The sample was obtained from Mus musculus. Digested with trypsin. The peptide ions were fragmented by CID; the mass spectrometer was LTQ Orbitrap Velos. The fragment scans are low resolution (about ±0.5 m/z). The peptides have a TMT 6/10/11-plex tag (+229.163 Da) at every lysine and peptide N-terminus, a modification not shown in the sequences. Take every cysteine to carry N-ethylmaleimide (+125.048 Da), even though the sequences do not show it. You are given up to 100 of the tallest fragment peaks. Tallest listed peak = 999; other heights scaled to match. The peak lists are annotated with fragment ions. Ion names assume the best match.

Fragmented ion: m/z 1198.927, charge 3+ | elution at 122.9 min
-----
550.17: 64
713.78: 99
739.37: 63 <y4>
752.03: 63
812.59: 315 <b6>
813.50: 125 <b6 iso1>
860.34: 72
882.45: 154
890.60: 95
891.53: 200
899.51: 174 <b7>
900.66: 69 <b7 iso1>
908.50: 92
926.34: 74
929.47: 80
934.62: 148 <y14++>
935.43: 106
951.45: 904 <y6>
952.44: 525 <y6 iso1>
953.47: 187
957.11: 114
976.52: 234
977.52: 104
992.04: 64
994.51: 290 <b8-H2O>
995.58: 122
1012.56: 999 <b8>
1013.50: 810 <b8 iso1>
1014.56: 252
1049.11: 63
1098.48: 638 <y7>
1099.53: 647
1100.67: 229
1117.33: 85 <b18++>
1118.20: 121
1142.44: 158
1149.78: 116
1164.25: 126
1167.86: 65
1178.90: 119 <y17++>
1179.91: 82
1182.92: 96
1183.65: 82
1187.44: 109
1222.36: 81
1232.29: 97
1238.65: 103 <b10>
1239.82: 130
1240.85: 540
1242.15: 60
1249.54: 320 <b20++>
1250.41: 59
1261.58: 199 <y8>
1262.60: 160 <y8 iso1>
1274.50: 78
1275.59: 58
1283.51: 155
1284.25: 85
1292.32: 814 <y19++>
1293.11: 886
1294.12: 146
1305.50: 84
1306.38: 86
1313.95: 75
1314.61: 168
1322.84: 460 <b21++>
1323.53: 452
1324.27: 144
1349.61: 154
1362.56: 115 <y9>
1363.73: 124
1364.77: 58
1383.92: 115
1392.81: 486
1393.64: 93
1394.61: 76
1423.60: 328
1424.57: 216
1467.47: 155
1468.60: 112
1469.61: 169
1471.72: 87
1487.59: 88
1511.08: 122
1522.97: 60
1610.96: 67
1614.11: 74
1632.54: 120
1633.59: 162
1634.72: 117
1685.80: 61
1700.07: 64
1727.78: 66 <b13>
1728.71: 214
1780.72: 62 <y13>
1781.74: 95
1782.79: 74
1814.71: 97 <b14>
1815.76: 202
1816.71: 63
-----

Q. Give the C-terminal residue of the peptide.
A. The residue is lysine (K).

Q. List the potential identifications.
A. QGANIVSLPECFNSPYGTTYFPDYAEK
Estimated probability: 0.99

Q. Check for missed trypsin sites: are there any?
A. There are none.

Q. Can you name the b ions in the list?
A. b6, b7, b8, b10, b13, b14, b18, b20 and b21.

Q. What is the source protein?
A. Omega-amidase NIT2 (Nit2, Q9JHW2), residues 34 to 60.